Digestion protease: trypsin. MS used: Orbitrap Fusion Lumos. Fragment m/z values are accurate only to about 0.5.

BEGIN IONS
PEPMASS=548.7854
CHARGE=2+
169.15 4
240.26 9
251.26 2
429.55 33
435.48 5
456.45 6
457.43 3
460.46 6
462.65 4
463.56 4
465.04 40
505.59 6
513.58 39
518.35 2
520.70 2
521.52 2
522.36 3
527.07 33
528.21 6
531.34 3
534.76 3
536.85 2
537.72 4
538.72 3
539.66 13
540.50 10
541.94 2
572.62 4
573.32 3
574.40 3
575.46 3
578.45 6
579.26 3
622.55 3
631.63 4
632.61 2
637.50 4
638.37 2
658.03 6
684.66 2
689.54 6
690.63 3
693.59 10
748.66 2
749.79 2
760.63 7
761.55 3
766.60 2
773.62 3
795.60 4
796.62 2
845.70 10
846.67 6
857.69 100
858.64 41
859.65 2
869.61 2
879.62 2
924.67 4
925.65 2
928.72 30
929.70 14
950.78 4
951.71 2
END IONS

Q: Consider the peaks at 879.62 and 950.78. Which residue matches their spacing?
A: The spacing comes out at 71.16. That corresponds to alanine (A), residue mass 71.04.

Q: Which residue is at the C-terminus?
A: Lysine, K.

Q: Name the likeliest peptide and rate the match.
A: APAPANDELAK
Est. probability: 0.99

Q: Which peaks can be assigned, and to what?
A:
m/z 169.15: b2
m/z 240.26: b3
m/z 429.55: y8²⁺
m/z 460.46: y4
m/z 465.04: y9²⁺
m/z 513.58: y10²⁺
m/z 522.36: b6
m/z 539.66: precursor-H2O²⁺
m/z 637.50: b7
m/z 638.37: b7 M+1
m/z 689.54: y6
m/z 690.63: y6 M+1
m/z 760.63: y7
m/z 761.55: y7 M+1
m/z 766.60: b8
m/z 857.69: y8
m/z 858.64: y8 M+1
m/z 879.62: b9
m/z 928.72: y9
m/z 929.70: y9 M+1
m/z 950.78: b10
m/z 951.71: b10 M+1